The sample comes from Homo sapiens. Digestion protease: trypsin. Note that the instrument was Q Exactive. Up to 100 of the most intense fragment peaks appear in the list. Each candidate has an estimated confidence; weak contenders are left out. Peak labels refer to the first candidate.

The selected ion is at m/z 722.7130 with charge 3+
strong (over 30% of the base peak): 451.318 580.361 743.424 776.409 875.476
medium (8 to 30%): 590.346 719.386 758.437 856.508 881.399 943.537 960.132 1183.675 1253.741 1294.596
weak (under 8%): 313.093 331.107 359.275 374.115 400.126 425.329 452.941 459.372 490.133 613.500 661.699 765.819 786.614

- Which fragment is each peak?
  y1	451.318
y2	580.361
y3	743.424
y4	856.508
y5	943.537
b3	590.346
b4	719.386
b5	776.409
b6	875.476

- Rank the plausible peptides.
    (+304.21)-GLDEGVSC(+57.02)TSIYEK(+304.21) (99%)

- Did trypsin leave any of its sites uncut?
  Zero.

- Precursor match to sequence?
  Computed m/z 722.7130, giving 0.0 ppm error.

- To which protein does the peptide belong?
  Polyamine-transporting ATPase 13A3 (ATP13A3, Q9H7F0), residues 161 to 174.

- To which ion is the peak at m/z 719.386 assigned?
  The peak at m/z 719.386 is the ion b4, which here means the first 4 residues (GLDE), charge 1+.